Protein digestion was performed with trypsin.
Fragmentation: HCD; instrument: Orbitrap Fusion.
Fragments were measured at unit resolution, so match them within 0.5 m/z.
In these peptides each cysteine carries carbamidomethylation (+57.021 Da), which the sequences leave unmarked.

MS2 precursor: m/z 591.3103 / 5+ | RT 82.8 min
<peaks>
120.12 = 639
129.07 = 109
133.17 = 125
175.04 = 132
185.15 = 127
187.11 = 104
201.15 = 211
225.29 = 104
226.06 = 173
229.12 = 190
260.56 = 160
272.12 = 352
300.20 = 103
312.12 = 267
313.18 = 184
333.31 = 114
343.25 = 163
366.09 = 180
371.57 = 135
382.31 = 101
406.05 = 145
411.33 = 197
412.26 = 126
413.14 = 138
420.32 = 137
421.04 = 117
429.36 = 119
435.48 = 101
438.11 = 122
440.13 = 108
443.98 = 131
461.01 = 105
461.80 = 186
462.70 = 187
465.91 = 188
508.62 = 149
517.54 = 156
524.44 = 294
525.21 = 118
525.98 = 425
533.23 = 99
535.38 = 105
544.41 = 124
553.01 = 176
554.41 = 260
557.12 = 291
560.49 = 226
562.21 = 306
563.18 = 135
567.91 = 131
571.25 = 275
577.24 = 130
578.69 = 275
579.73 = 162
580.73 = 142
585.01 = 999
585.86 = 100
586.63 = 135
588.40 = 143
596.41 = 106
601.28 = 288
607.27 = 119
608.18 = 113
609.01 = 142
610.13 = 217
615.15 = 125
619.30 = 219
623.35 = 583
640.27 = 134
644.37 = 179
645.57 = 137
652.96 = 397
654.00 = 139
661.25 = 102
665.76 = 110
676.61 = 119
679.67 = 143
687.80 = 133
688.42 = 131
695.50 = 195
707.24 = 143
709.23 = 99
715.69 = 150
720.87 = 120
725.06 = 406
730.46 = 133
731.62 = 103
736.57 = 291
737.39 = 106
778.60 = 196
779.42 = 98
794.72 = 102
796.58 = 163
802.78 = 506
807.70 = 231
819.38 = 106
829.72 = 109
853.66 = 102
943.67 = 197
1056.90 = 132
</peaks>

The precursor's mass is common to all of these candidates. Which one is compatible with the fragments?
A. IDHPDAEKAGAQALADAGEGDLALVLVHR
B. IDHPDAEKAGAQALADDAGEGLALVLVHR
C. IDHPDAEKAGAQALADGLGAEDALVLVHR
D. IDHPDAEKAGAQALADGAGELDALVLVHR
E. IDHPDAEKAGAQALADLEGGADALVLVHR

Candidate E.

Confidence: very high
Fragment annotation: 229.12 = b2+; 312.12 = y2+; 411.33 = y3+; 524.44 = y4+; 525.98 = y10++; 623.35 = y5+; 652.96 = b13++; 736.57 = y6+; 737.39 = y6+ M+1; 802.78 = b16++; 807.70 = y7+